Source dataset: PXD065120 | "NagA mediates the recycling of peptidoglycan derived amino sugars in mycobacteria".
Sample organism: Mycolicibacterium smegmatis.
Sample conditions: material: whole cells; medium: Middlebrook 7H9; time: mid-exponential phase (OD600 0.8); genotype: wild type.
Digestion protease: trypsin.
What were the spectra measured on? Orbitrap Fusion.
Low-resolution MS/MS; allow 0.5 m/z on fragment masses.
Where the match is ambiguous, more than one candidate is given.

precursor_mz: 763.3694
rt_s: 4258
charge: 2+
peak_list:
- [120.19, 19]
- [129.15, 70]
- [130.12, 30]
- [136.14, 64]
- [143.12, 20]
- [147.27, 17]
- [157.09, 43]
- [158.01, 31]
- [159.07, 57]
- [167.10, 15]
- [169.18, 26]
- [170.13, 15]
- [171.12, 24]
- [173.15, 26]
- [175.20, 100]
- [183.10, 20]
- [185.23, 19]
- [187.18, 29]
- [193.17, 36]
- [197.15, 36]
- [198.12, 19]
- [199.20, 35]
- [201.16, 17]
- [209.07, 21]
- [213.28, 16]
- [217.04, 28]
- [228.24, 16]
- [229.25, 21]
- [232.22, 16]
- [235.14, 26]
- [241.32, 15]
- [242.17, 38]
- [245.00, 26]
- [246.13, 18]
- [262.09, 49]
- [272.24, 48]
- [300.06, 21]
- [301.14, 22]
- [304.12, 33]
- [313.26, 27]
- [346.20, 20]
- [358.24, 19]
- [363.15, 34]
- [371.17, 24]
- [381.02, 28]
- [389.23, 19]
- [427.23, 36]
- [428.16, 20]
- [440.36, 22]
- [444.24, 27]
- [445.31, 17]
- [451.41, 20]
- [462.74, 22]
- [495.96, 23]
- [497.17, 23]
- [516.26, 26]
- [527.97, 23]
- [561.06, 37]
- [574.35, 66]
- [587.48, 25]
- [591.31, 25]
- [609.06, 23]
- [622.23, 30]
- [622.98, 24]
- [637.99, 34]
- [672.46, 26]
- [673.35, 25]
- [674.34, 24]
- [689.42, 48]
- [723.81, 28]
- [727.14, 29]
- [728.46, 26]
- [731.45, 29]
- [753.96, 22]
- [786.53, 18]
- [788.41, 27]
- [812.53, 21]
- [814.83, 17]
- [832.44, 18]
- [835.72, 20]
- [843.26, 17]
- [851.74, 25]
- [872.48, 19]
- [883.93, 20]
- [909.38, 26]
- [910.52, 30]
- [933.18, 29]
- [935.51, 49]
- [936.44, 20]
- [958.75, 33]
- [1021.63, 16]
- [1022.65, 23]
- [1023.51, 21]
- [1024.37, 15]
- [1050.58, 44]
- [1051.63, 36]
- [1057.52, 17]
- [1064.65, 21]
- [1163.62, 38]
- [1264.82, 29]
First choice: M[Oxidation]NTLDFVDQASLR 99%
Formula: C64H104N18O23S | Calculated mass: 1524.7242 Da | Precursor error: +0.0 ppm | Backbone bonds with an ion: 8 of 12 | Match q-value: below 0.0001 | Taxon: Mycolicibacterium smegmatis
Interpreted peaks: y_1 at 175.20 | y_5 at 574.35 | y_6 at 689.42 | y_7 at 788.41 | y_8 at 935.51 | y_9 at 1050.58 | y_10 at 1163.62 | b_2 at 262.09 | b_3 at 363.15 | b_5 at 591.31 | y_1-H2O at 157.09 | y_3-NH3 at 358.24 | b_2-NH3 at 245.00 | b_3-NH3 at 346.20 | Imm-F at 120.19 | y_8 isotope at 936.44 | y_9 isotope at 1051.63